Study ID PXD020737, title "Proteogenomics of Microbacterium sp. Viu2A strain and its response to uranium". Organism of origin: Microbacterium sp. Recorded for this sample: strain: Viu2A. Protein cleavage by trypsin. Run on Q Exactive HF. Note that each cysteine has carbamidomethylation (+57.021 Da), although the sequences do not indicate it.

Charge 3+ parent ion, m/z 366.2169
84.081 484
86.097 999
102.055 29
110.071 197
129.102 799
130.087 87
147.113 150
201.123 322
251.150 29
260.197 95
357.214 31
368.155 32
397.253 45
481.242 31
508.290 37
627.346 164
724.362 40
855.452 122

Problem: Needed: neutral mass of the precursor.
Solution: With 1.00728 as the proton mass, (m/z − 1.00728) × 3 = 1095.629 Da.

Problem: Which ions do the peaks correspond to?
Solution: {"immonium K-NH3": 84.081, "immonium L/I": 86.097, "immonium E": 102.055, "immonium H": 110.071, "y_1-H2O": 129.102, "y_1-NH3": 130.087, "y_1": 147.113, "int HL": 251.150, "y_2": 260.197, "b_3": 357.214, "int TEH": 368.155, "y_3": 397.253, "int LTEH": 481.242, "y_4-H2O": 508.290, "y_5": 627.346, "y_7": 855.452}

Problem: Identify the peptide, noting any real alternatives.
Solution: IKDLTEHLK [99%]

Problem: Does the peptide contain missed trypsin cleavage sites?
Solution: Missed sites: 1, after K2.

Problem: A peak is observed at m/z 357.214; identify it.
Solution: m/z: 357.214 | Ion: b_3 | Description: the first 3 residues (IKD), charge 1+

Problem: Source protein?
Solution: Small ribosomal subunit protein uS15 (rpsO, A0A4Y3QH66, Microbacterium testaceum), residues 36 to 44 (not unique: other genes encoding it, 1).